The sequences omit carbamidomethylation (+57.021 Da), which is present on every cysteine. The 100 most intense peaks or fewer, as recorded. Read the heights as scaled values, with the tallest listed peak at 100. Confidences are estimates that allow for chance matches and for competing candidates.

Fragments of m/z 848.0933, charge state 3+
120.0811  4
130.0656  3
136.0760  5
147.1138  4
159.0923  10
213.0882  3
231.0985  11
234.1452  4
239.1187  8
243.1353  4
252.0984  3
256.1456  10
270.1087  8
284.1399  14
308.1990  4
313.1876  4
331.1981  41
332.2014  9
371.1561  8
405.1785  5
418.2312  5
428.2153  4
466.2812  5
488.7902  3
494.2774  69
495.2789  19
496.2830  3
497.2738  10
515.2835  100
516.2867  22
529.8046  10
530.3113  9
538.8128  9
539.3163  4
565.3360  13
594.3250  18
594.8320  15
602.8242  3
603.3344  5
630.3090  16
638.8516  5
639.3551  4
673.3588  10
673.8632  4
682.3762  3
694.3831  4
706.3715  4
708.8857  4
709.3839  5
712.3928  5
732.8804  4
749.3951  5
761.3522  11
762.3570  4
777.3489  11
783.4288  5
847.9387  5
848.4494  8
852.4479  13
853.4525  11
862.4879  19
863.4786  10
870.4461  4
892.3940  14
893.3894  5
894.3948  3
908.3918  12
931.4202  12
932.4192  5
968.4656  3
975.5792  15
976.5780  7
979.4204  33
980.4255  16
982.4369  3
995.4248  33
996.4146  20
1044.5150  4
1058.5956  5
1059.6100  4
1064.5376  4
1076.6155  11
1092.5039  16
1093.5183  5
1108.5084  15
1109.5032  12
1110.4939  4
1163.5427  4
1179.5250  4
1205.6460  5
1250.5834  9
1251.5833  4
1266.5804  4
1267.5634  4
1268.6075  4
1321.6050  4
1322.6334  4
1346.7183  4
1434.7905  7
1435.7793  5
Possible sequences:
- WPPLPGTLLTEASALSM[Oxidation]MDPSPSK, 60%
- WPPLPGTLLTEASALSMM[Oxidation]DPSPSK, 40%
Positional isomers that this scan does not fully resolve.
From protein: von Willebrand factor C and EGF domain-containing protein (VWCE, Q96DN2); Precursor neutral mass: 2541.258 Da
Fragment matches, taking the likeliest candidate: y1 = 147.11; W immonium = 159.09; DP internal = 213.09; TE internal = 231.10; y2 = 234.15; a2 = 256.15; b2 = 284.14; PPL internal = 308.20; y3-H2O = 313.19; y3 = 331.20; y3 iso1 = 332.20; y4 = 418.23; a4 = 466.28; b4 = 494.28; b4 iso1 = 495.28; b4 iso2 = 496.28; y5-H2O = 497.27; y5 = 515.28; y5 iso1 = 516.29; y6 = 630.31; b7 = 749.40; y7 = 761.35; y7 iso1 = 762.36; b8 = 862.49; y8 = 908.39; y9-CH4SO = 931.42; y9-CH4SO iso1 = 932.42; b9 = 975.58; b9 iso1 = 976.58; y9 = 995.42; b10-H2O = 1058.60; b10 = 1076.62; y10 = 1108.51; y10 iso1 = 1109.50; y11 = 1179.53; b11 = 1205.65; y12 = 1266.58; b14 = 1434.79

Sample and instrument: Taxon: Homo sapiens. The proteins were cleaved with trypsin. The fragmentation method was HCD.